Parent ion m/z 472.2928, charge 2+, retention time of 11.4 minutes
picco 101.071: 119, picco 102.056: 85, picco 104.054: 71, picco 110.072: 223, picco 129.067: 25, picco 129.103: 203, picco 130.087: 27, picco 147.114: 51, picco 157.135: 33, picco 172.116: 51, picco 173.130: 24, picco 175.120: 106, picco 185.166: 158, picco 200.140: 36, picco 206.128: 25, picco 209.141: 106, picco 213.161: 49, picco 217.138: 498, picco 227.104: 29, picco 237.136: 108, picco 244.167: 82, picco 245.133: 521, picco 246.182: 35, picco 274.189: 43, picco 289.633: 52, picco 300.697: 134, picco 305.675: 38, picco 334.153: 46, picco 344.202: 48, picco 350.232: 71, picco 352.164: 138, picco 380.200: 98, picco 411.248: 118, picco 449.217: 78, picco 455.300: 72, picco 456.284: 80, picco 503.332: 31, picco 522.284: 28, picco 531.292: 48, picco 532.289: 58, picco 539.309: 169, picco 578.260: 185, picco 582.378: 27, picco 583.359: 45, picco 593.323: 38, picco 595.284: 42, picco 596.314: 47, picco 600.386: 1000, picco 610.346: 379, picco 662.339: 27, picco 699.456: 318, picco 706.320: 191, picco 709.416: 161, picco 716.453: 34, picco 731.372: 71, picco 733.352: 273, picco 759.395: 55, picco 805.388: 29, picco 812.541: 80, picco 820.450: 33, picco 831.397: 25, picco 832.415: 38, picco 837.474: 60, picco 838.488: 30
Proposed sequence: MLVPTRVK 99%
Explained intensity: 47%
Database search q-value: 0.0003
Species: Acididesulfobacillus acetoxydans
Measured neutral mass: 942.571 Da
Order not fixed by the main ion series: T5-R6
Ion assignments:
ion	m/z
y1 +K	147.114
y2 +V	246.182
y4 +TR	503.332
y5 +P	600.386
y5 2+	300.697
y6 +V	699.456
y6 2+	350.232
y7 +L	812.541
b2 +ML	245.133
b3 +V	344.202
y1-H2O	129.103
y1-NH3	130.087
y5-H2O	582.378
y5-NH3	583.359
a2	217.138
internal-LV-CO	185.166
internal-LV	213.161
Imm-M	104.054
Looks chimeric with: HVDPEQVAQHVR, 3+, precursor 472.25. Ions: y1 175.120, b2 237.136, y2 274.189, b3 352.164, y3 411.248, b4 449.217, y4 539.309, b5 578.260, y5 610.346, b6 706.320, y6 709.416, b7 805.388, y7 837.474

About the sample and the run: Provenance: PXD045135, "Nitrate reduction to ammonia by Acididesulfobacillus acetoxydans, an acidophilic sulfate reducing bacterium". Organism(s): Acididesulfobacillus acetoxydans. Experimental condition: strain: DSM 29876; material: cells; medium: anoxic basal medium with glycerol and yeast extract; time: mid-exponential phase; treatment: sulfate as electron acceptor (20 mM sulfate). Enzyme used for proteolysis: trypsin. The fragmentation method was HCD, and the measurements were made on Orbitrap Exploris 480.